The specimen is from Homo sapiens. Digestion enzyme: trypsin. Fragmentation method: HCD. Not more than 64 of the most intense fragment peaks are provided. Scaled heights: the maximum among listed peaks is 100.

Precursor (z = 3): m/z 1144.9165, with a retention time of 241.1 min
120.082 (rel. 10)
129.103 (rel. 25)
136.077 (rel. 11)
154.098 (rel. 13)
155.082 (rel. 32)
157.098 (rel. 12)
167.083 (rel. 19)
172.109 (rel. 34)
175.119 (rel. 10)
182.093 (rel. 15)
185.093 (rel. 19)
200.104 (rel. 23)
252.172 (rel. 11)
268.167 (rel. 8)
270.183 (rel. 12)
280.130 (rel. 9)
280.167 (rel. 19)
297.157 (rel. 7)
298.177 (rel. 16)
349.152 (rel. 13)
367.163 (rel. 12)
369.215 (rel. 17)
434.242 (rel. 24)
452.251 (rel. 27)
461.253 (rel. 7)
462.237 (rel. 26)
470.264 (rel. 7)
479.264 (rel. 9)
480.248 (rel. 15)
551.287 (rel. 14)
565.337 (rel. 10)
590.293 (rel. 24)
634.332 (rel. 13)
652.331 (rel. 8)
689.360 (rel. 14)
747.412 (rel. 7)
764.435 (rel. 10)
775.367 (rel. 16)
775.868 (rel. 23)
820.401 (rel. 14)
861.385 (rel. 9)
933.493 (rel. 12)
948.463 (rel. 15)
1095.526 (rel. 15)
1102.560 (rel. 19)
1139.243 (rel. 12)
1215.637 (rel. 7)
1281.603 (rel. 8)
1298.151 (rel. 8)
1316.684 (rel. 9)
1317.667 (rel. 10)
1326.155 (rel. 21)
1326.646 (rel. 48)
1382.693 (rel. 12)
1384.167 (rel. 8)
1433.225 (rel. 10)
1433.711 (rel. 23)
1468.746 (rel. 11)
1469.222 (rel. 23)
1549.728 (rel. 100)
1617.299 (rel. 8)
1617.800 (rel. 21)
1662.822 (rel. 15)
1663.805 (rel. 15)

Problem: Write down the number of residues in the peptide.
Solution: Peptide length = 31 residues.

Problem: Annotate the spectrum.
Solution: imm. F = 120.082; internal-PG = 155.082; internal-PS-28 = 157.098; internal-PS-18 = 167.083; a2 = 172.109; y1 = 175.119; b2-18 = 182.093; internal-PS = 185.093; b2 = 200.104; internal-IPG = 268.167; b3-17 = 280.130; internal-PSI-18 = 280.167; b3 = 297.157; internal-PSI = 298.177; b4-17 = 367.163; internal-APSI = 369.215; internal-PSIAT = 470.264; b5-18 = 479.264; b5-17 = 480.248; b6-17 = 551.287; y5 = 590.293; b7-17 = 652.331; y6 = 689.360; b8-18 = 764.435; y13(2+) = 775.367; y13(2+)+i = 775.868; y7 = 820.401; b18-18(2+) = 933.493; y8 = 948.463; y9 = 1095.526; precursor-17(3+) = 1139.243; y10 = 1281.603; b24-18(2+) = 1298.151; y23(2+) = 1326.155; y23(2+)+i = 1326.646; y24(2+) = 1382.693; y25(2+) = 1433.225; y26(2+) = 1468.746; y13 = 1549.728; y29(2+) = 1617.299; y29(2+)+i = 1617.800; y14 = 1662.822

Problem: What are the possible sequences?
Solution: QAPSIATIGSTC[Carbamidomethyl]DLNLKIPGNWFQMVSAQER (prob. 99%)